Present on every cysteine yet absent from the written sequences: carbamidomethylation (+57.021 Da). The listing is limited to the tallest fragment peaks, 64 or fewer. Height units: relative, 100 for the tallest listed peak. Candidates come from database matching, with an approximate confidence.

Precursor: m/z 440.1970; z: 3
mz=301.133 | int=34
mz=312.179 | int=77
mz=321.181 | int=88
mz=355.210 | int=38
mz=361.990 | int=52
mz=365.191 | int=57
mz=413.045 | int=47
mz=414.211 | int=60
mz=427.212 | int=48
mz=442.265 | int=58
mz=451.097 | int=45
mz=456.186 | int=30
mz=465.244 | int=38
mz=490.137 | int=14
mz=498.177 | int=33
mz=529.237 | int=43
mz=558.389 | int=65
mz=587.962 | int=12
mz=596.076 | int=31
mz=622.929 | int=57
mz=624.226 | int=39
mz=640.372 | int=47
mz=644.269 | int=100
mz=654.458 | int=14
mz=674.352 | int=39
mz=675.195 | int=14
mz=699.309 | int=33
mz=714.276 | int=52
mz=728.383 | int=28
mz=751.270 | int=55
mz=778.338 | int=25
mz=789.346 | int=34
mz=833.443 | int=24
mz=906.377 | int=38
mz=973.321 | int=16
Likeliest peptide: HYIDDTFDHR (99%)
Modified residues: none
Formula: C58H79N17O19
Error: -3.5 ppm
Cleavages seen: 6 of 9
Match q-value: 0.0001
Taxon: Brucella abortus
Observed mass: 1317.569 Da
Order not fixed by the main ion series: H1-Y2, T6-F7, H9-R10
Ions assigned:
ion	m/z
b2	301.133
y2	312.179
b3	414.211
y3	427.212
b4	529.237
b5	644.269

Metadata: The sample originates from Brucella abortus. Recorded for this sample: material: cell lysate; extract: Strep-tag affinity pull-down of MpcA (MagStrep XT beads). Proteolysis: trypsin. Acquired on timsTOF Pro.